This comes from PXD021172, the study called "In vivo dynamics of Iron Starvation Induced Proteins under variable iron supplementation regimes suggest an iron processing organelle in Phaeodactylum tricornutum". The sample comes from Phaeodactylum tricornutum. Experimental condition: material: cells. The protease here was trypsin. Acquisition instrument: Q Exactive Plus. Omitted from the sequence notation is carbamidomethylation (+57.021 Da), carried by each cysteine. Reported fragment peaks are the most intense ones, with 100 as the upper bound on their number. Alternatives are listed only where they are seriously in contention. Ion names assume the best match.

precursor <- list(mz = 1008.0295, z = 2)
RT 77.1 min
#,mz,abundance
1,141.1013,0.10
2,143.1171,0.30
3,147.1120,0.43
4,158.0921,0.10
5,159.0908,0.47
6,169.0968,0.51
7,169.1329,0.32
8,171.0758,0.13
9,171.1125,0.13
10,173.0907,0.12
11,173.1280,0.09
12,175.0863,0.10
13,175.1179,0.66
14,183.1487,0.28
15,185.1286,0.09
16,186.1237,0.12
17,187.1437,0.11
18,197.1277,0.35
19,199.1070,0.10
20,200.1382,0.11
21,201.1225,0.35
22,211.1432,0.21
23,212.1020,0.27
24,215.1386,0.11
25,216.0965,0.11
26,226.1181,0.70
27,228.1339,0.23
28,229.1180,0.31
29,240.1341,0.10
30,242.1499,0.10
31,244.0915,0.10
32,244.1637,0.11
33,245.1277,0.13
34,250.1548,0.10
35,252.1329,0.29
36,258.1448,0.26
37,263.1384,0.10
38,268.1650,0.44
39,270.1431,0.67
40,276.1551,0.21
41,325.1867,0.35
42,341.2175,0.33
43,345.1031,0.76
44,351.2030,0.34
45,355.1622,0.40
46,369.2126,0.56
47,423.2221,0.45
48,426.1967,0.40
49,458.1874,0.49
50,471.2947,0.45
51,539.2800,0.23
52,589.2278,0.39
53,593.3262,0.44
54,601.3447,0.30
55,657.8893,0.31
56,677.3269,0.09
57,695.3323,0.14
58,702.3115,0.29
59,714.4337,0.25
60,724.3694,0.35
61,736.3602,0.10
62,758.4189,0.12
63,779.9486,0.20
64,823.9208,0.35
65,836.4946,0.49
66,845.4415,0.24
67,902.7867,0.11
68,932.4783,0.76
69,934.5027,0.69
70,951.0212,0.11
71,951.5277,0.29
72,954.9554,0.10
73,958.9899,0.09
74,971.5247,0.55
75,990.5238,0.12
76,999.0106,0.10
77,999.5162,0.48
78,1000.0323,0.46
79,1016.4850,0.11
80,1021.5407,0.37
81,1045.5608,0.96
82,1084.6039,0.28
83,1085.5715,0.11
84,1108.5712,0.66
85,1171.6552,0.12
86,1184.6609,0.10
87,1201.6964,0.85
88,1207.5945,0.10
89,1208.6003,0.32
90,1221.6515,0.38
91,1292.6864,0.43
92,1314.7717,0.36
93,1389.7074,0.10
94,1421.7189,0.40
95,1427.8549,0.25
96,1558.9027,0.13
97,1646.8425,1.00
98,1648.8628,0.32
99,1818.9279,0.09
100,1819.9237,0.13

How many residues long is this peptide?
Residue count: 19.

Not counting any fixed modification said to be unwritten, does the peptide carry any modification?
None to report.

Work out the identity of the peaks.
{"147.1120": "y1", "169.1329": "a2", "197.1277": "b2", "250.1548": "b3-H2O", "252.1329": "int PAT-H2O", "258.1448": "y2-H2O", "268.1650": "b3", "270.1431": "int PAT", "276.1551": "y2", "341.2175": "a4", "351.2030": "b4-H2O", "355.1622": "int PQE", "369.2126": "b4", "423.2221": "y3", "426.1967": "int PQEA", "539.2800": "int PQEAL", "593.3262": "y5", "724.3694": "y6", "823.9208": "y15++", "934.5027": "y8", "999.5162": "prec-NH3++", "1021.5407": "y9", "1108.5712": "y10", "1221.6515": "y11", "1292.6864": "y12", "1421.7189": "y13", "1646.8425": "y15", "1818.9279": "y17", "1819.9237": "y17 M+1"}

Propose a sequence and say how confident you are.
{"VPATPQEALSSPLMGLFEK": "99%"}

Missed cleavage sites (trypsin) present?
The peptide contains none.